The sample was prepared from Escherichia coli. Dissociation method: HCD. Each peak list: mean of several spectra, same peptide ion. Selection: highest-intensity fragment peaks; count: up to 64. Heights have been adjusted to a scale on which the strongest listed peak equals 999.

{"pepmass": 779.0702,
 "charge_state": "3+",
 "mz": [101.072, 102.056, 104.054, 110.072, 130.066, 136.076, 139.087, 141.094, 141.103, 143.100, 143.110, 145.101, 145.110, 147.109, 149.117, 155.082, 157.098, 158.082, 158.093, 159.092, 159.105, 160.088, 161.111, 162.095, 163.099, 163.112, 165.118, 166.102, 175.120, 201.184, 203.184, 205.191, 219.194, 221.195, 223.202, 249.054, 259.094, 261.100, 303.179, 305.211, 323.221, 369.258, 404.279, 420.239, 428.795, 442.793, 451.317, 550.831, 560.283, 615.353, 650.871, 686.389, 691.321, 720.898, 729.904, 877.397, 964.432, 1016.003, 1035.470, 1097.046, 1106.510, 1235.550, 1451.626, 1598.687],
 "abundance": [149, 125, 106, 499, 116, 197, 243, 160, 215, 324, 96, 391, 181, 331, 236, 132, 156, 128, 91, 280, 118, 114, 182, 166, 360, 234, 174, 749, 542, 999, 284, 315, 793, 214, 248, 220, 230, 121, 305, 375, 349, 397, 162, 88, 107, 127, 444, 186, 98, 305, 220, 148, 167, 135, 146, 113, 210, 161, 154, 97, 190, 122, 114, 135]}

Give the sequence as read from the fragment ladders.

The precursor at m/z 779.0702, charge 3+, has a neutral mass of 2334.189 Da.

The y ions, taken from the C-terminus, build up from water plus a proton (19.018):
y1 175.120: +156.102 = R
y2 303.179: +128.059 = Q
y4 560.283: +257.104 = maybe A + W, or E + Q; order not shown
y5 691.321: +131.038 = M
y6 877.397: +186.076 = W
y7 964.432: +87.035 = S
y8 1035.470: +71.038 = A
y9 1106.510: +71.040 = A
y10 1235.550: +129.040 = E
y12 1451.626: +216.076 = maybe C + L/I, or D + T, or E + S; order not shown
y13 1598.687: +147.061 = F
From the final y ion to the full peptide (MH+): 736.51 = K(+304.21) with the terminal +304.21

That gives (itraq8)-K(itraq8)F<gap 216.076>EAASWM<gap 257.104>QR; these steps do not settle the rest.

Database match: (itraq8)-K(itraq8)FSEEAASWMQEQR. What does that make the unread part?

Gap 216.076 -> SE (216.075)
Gap 257.104 -> QE (257.101)
Its calculated mass is 2334.189 Da, and the precursor gives 2334.189.

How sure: 0.99
Identified fragments:
ion	m/z
Imm-Q	101.07
Imm-E	102.06
Imm-M	104.05
y1-NH3	158.09
Imm-W	159.09
y1	175.12
y2	303.18
tag ion	305.21
b1 2+	369.26
b2 2+	442.79
b4 2+	550.83
y4	560.28
b5 2+	615.35
b6 2+	650.87
b7 2+	686.39
y5	691.32
b8-H2O 2+	720.90
b8 2+	729.90
y6	877.40
y7	964.43
y8	1035.47
y9	1106.51
y10	1235.55
y12	1451.63
y13	1598.69